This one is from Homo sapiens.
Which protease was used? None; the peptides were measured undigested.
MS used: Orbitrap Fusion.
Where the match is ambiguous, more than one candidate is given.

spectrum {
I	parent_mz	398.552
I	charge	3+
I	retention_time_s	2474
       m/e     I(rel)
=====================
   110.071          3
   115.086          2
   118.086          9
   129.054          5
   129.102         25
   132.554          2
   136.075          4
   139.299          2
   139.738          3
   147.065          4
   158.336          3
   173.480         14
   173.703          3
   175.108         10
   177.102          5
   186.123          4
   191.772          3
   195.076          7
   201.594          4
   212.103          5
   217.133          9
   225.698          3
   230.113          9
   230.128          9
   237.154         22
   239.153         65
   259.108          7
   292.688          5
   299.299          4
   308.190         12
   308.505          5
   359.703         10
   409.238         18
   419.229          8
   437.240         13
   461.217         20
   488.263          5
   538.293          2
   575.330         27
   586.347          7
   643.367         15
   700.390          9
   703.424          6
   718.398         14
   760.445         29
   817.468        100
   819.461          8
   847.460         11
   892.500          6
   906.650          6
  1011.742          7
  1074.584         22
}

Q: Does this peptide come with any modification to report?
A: None to report.

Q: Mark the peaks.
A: y1 118.09 | y2 175.11 | y4 419.23 | y5 575.33 | y6 703.42 | y7 760.45 | y8 817.47 | y8²⁺ 409.24 | b2 230.11 | b2-H2O 212.10

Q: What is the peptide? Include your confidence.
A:
* TQFGGKRPFGV (high, 99%)

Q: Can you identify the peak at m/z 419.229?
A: The peak at m/z 419.229 belongs to y4, i.e. the last 4 residues (PFGV), charge 1+.